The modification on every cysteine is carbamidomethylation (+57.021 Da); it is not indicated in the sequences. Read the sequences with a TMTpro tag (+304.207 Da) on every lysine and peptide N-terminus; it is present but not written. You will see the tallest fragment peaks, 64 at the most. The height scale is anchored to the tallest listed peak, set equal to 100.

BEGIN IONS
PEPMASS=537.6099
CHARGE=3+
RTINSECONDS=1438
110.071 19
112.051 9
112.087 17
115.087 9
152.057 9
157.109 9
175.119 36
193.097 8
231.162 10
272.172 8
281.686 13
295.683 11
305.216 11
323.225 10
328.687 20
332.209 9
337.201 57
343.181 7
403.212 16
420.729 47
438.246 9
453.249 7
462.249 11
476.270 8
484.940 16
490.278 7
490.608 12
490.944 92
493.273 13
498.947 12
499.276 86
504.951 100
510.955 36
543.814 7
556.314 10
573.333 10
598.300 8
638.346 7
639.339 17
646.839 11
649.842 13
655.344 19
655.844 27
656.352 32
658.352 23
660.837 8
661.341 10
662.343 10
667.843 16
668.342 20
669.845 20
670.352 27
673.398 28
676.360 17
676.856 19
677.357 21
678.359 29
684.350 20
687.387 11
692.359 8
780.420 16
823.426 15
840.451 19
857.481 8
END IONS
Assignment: RET[Phospho]PSPRPMR, probability 99%
Modified residues: phosphorylation on T3; Elemental formula: C58[13C]7H113N20[15N]2O21PS; Calculated monoisotopic mass: 1609.8085 Da; Error: -0.4 ppm; Bonds covered: 6 of 9; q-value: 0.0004; Source protein: Serine/arginine repetitive matrix protein 2 (SRRM2, Q9UQ35); Residues: 2736-2745; Neutral mass: 1609.808 Da
Peak assignments:
m/z 504.951: p-H3PO4+++
m/z 337.201: b3-H3PO4++
m/z 420.729: y7++
m/z 175.119: y1
m/z 673.398: b3-H3PO4
m/z 328.687: y5++
m/z 840.451: y7
m/z 639.339: y5-NH3
m/z 112.087: imm(R-NH3)
m/z 403.212: y3
m/z 823.426: y7-NH3
m/z 462.249: y8-H3PO4++
m/z 295.683: b2++
m/z 305.216: cleaved tag
m/z 573.333: b2-NH3
m/z 231.162: b1++
m/z 438.246: PSPR internal
m/z 157.109: y1-H2O
m/z 857.481: b5-H3PO4

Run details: This one is from Homo sapiens. Conditions of this sample: strain: HEC-50B; material: cells; time: 12 days culture; extract: phosphopeptides (Fe-NTA enrichment); mixed conditions: wild type and MAPK14 knockout, 2D monolayer and 3D spheroid; fraction: 2. Digestion: trypsin. Measured on Orbitrap Exploris 480 (HCD).